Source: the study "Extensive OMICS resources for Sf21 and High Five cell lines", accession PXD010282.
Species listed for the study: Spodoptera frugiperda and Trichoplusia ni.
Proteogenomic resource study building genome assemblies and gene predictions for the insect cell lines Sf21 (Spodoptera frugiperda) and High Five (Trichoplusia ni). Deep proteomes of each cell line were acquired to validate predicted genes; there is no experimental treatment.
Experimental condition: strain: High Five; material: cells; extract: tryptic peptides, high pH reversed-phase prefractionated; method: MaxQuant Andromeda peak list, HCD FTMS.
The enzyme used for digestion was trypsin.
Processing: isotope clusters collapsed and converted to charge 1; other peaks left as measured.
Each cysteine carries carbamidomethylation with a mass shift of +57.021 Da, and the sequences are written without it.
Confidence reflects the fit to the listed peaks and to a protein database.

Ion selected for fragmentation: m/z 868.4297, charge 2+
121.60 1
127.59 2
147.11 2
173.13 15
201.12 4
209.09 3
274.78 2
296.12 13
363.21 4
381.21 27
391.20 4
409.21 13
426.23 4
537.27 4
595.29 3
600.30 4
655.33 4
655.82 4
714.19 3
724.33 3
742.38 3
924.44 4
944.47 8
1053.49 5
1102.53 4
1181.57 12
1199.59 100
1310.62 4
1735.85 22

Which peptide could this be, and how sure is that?
(pyro)-QPSLQPSATTHESIEK [firm, 99%]

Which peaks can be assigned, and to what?
* 147.11 = y1
* 173.13 = SL-CO internal
* 201.12 = SL internal
* 209.09 = b2
* 296.12 = b3
* 381.21 = a4
* 391.20 = b4-H2O
* 409.21 = b4
* 426.23 = PSLQ internal
* 537.27 = b5
* 595.29 = PSATTH internal
* 600.30 = y11²⁺
* 655.33 = y12-H2O²⁺
* 655.82 = y12-NH3²⁺
* 742.38 = y6
* 944.47 = y8
* 1102.53 = y10
* 1181.57 = y11-H2O
* 1199.59 = y11
* 1310.62 = y12-NH3
* 1735.85 = parent

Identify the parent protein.
Uncharacterized protein LOC113498845 (LOC113498845, A0A7E5W2E2, Trichoplusia ni), residues 198 to 213.

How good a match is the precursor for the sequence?
The calculated value is m/z 868.4285, and the resulting error is +1.4 ppm.